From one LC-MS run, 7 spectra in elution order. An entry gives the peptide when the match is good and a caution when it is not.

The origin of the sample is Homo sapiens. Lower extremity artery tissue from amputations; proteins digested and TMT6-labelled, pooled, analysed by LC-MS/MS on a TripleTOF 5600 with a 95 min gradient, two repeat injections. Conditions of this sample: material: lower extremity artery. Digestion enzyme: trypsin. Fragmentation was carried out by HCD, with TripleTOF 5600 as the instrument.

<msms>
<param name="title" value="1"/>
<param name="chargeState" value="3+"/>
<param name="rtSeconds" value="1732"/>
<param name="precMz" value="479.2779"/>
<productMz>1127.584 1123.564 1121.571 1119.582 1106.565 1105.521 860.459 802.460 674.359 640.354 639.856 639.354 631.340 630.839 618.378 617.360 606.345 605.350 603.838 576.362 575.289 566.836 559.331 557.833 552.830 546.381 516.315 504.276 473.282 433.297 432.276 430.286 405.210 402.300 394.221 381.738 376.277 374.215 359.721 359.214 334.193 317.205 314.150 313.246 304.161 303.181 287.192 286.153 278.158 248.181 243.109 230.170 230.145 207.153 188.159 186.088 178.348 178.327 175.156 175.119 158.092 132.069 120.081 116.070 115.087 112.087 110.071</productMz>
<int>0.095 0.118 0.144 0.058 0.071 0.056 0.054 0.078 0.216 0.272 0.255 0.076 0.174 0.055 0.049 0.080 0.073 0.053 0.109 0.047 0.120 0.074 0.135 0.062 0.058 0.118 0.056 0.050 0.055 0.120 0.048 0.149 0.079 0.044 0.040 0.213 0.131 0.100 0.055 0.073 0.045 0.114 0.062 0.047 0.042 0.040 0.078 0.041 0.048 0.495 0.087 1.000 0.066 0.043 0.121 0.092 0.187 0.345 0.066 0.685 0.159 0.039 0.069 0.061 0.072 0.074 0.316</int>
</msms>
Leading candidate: (+229.16)-SLEDK(+229.16)TER
Assignment confidence: near certain, 99%
Molecular formula: C55[13C]8H108N14[15N]2O21; Calculated monoisotopic mass: 1434.8084 Da; Precursor mass error: +2.4 ppm; Source protein: Prothrombin (F2, P00734); Species: Homo sapiens; Observed mass: 1434.812 Da; Order not shown by the fragments: none
Assignments:
230.170	cleaved tag
175.119	y1
674.359	b4
381.738	y4²⁺
158.092	y1-NH3
430.286	b2
559.331	b3
317.205	b1
405.210	y3
112.087	imm R-NH3
566.836	b6²⁺
557.833	b6-H2O²⁺
516.315	b5²⁺
473.282	parent-H2O³⁺
860.459	y5-NH3
304.161	y2
286.153	y2-H2O

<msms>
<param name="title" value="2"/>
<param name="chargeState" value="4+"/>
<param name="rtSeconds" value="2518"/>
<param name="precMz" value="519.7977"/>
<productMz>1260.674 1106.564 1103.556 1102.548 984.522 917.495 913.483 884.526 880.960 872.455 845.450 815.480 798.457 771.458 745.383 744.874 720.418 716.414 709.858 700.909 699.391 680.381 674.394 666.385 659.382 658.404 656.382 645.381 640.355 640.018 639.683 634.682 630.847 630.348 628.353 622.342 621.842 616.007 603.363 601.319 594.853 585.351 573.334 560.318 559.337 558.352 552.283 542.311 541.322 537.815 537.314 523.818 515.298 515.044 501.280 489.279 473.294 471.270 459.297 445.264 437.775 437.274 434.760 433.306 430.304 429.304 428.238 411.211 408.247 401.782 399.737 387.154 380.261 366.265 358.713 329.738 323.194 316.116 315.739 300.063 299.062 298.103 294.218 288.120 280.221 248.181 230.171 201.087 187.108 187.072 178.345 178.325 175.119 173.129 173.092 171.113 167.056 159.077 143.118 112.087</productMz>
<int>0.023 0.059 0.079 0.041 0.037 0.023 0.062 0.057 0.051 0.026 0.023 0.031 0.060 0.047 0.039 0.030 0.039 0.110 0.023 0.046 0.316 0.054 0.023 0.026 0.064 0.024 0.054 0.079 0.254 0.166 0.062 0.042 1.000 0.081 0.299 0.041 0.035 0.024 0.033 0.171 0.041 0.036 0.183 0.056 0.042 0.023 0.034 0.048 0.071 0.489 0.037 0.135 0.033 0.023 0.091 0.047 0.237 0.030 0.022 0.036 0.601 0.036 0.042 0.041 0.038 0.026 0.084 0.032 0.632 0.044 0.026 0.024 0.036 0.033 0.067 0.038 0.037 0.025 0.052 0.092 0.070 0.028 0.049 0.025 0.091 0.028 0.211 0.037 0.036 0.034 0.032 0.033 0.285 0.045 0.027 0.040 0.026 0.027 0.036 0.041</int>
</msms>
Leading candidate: (+229.16)-TNLSAVVAAQSNWEK(+229.16)
Assignment confidence: toss-up, 45%
Observed mass: 2075.162 Da
Assignments:
699.391	b5-NH3
628.353	b4-NH3
230.171	cleaved tag
716.414	b5
428.238	b2-NH3
645.381	b4
541.322	b3-NH3
798.457	b6-NH3
622.342	y9-H2O²⁺
445.264	b2
515.298	parent-H2O⁴⁺
815.480	b6
558.352	b3

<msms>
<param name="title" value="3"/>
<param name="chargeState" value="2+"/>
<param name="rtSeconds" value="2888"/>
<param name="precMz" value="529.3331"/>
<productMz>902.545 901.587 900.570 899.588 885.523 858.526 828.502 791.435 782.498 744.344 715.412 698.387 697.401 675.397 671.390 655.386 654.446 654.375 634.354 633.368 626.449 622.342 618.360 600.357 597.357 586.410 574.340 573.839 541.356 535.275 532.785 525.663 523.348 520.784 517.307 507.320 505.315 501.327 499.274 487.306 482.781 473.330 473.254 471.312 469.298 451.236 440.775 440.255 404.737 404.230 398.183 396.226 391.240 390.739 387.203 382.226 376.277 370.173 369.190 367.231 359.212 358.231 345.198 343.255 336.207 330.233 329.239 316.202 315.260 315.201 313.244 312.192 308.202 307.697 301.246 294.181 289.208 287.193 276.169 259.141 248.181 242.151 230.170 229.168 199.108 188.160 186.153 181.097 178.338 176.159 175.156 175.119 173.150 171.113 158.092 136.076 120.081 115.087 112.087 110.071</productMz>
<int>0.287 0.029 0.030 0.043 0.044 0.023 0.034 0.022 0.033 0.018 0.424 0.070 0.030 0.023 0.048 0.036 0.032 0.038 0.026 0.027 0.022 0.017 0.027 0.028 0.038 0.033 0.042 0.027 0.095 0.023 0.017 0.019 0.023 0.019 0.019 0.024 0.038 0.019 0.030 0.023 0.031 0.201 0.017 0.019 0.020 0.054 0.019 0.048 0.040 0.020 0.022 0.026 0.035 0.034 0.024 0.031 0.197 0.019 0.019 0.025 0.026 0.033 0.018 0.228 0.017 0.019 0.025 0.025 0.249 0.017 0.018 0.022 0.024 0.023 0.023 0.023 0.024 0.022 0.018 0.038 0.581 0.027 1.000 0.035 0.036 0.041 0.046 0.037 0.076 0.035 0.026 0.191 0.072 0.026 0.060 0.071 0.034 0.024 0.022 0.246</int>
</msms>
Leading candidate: (+229.16)-IPTLQTR
Assignment confidence: near certain, 99%
Molecular formula: C44[13C]4H85N12[15N]O13; Calculated monoisotopic mass: 1056.6494 Da; Precursor mass error: +2.1 ppm; Source protein: Troponin I, slow skeletal muscle (TNNI1, P19237); Species: Homo sapiens; Observed mass: 1056.652 Da; Order not shown by the fragments: none
Assignments:
230.170	cleaved tag
715.412	y6
315.260	a1
343.255	b1
175.119	y1
541.356	b3
698.387	y6-NH3
158.092	y1-NH3
440.255	internal-PTLQ
259.141	y2-NH3
782.498	b5
654.446	b4
697.401	y6-H2O
600.357	y5-H2O
618.360	y5
387.203	y3-NH3
294.181	internal-PTL-H2O
523.348	b3-H2O
312.192	internal-PTL
112.087	imm R-NH3
626.449	a4
404.230	y3
517.307	y4
276.169	y2

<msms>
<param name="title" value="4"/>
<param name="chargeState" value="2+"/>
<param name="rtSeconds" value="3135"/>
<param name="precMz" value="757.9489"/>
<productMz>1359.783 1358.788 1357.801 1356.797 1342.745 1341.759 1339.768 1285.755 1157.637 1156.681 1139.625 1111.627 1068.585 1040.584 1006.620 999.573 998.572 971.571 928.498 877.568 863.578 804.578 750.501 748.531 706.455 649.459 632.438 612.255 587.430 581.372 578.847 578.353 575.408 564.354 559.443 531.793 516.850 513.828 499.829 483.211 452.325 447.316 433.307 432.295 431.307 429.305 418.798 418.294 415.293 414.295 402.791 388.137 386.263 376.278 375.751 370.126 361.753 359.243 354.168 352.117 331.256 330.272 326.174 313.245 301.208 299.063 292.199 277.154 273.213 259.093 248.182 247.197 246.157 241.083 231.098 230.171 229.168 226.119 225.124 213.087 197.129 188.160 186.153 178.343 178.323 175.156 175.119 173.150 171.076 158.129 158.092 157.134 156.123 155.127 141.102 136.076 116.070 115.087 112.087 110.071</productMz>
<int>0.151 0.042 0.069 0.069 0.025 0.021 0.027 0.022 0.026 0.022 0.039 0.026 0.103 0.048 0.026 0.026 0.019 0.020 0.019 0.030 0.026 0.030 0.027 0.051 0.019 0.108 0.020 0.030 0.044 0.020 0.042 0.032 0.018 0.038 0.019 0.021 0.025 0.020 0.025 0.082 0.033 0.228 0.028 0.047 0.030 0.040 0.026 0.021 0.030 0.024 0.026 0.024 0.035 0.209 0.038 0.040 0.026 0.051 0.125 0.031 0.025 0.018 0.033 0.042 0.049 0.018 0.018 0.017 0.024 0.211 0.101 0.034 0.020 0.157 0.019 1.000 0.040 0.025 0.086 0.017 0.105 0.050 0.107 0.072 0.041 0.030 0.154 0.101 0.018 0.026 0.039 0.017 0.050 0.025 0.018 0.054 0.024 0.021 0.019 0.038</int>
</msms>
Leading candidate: (+229.16)-ALMEAVSHAK(+229.16)
Assignment confidence: likely, 75%
Observed mass: 1513.883 Da
Assignments:
230.171	cleaved tag
447.316	y2
376.278	y1
1068.585	b8
301.208	b1
1040.584	a8
429.305	y2-H2O
1139.625	b9
110.071	imm H
1111.627	a9
414.295	b2
273.213	a1

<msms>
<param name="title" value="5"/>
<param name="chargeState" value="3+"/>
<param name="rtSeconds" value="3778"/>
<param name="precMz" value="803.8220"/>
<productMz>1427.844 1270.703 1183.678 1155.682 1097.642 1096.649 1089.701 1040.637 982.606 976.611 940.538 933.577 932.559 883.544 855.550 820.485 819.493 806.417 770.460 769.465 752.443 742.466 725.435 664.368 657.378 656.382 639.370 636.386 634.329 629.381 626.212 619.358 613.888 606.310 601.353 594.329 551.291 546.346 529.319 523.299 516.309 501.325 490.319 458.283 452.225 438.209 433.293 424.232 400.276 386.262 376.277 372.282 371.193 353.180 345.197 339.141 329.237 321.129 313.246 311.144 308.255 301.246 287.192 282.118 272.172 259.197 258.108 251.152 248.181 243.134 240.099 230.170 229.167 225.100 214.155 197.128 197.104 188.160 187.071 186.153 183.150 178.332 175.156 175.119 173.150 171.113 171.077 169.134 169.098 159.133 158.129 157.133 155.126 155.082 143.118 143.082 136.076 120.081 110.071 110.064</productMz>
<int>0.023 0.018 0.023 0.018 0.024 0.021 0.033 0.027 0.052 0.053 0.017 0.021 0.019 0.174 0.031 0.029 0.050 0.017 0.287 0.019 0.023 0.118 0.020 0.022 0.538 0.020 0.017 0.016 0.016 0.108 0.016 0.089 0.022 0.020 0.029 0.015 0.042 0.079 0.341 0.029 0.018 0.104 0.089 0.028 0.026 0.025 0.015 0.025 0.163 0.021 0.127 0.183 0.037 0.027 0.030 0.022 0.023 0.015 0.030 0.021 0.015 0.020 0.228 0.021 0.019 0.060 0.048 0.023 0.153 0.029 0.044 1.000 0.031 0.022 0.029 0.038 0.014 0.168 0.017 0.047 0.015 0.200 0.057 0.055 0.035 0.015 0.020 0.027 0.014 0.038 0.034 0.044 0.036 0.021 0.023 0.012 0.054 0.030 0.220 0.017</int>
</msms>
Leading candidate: (+229.16)-GLEQLLVGGSHLK(+229.16)ENK(+229.16)
Assignment confidence: near certain, 99%
Molecular formula: C99[13C]12H188N25[15N]3O30; Calculated monoisotopic mass: 2408.4360 Da; Precursor mass error: +3.4 ppm; Source protein: Collagen alpha-1(VI) chain (COL6A1, P12109); Species: Homo sapiens; Observed mass: 2408.444 Da; Order not shown by the fragments: none
Assignments:
230.170	cleaved tag
657.378	b4
529.319	b3
770.460	b5
287.192	b1
110.071	imm H
372.282	a2
883.544	b6
400.276	b2
376.277	y1
742.466	a5
629.381	a4
501.325	a3
619.358	y3
490.319	y2
259.197	a1
976.611	y4
982.606	b7
258.108	internal-EQ
240.099	internal-EQ-H2O
371.193	internal-LEQ
1089.701	y5
855.550	a6
243.134	internal-LE
601.353	y3-H2O
820.485	y11²⁺
353.180	internal-LEQ-H2O
1097.642	b9 iso1
1427.844	y9
251.152	internal-HL
1183.678	b10
752.443	b5-H2O
225.100	internal-SH
613.888	y6²⁺
339.141	internal-GGSH
282.118	internal-GSH
1096.649	b9
932.559	y13-NH3²⁺
639.370	b4-H2O
197.104	internal-SH-CO

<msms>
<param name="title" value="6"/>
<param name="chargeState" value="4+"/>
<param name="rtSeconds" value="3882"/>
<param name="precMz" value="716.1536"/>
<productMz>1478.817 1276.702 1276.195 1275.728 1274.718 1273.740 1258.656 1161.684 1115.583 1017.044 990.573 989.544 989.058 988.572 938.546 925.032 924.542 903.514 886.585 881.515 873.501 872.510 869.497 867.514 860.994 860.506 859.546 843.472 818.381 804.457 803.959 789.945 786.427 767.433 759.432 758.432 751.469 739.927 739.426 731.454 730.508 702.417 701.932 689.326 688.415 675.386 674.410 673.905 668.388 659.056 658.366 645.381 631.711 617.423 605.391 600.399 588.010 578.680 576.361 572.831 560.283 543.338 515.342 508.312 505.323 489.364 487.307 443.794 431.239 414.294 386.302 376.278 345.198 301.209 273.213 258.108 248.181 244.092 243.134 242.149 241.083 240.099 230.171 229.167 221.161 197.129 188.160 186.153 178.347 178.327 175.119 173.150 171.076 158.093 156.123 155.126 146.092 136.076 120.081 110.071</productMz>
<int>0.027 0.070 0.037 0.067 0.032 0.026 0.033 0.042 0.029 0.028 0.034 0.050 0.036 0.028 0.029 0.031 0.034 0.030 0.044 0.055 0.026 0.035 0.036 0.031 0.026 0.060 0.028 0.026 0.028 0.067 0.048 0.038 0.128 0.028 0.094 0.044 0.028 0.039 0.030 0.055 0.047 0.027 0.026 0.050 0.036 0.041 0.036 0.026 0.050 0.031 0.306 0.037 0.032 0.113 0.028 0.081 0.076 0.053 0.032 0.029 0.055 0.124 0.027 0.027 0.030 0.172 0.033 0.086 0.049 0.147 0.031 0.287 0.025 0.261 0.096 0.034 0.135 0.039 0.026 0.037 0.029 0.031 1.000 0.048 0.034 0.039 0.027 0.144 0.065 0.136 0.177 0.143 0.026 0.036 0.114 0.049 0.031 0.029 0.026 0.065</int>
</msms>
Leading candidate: (+229.16)-ALEDQLSEIK(+229.16)TK(+229.16)EEEQQR
Assignment confidence: near certain, 99%
Molecular formula: C114[13C]12H212N29[15N]3O42; Calculated monoisotopic mass: 2860.5751 Da; Precursor mass error: +3.6 ppm; Source protein: Myosin-1 (MYH1, P12882); Species: Homo sapiens; Observed mass: 2860.585 Da; Order not shown by the fragments: L6-S7, I9-E13
Assignments:
230.171	cleaved tag
658.366	b4
301.209	b1
175.119	y1
414.294	b2
786.427	b5
543.338	b3
273.213	a1
600.399	internal-EIK(+229.16)
560.283	y4
689.326	y5
431.239	y3
758.432	a5
158.093	y1-NH3
1258.656	y8-H2O
386.302	a2
938.546	y11²⁺
1115.583	b8
515.342	a3
Probable second peptide in the scan: (+229.16)-ALK(+229.16)DEEK(+229.16)MELQEIQLK(+229.16) (4+, m/z 716.18): y1 376.278, y2 489.364, y3 617.423, y4 730.508, y5 859.546, b4 886.585

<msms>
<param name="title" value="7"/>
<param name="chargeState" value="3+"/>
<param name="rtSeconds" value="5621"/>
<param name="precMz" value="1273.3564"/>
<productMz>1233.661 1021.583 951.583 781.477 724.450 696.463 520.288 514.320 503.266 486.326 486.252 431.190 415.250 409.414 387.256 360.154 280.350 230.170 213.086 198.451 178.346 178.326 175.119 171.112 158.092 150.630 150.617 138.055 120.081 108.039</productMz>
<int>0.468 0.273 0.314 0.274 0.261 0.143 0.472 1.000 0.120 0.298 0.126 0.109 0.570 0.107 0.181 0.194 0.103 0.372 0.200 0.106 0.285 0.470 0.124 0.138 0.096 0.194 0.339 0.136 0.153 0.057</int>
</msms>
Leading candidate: (+229.16)-GGAVPIGIGIGNADITEMQTISFIPDFAVAIPTFR
Assignment confidence: very likely, 90%
Molecular formula: C172[13C]4H278N41[15N]O50S; Calculated monoisotopic mass: 3817.0327 Da; Precursor mass error: +3.8 ppm; Source protein: Collagen alpha-3(VI) chain (COL6A3, P12111); Species: Homo sapiens; Observed mass: 3817.047 Da; Order not shown by the fragments: G1-A3, P5-I6, I8-G9, I10-I24, P25-D26, F27-I31, P32-F34
Assignments:
514.320	b4
415.250	b3
520.288	y4
1233.661	y11
230.170	cleaved tag
951.583	b9
486.326	a4
781.477	b7
1021.583	y9
724.450	b6
213.086	internal-PD
360.154	internal-PDF
387.256	a3
120.081	imm F
696.463	a6
171.112	internal-AV
175.119	y1
503.266	y4-NH3
431.190	internal-PDFA
158.092	y1-NH3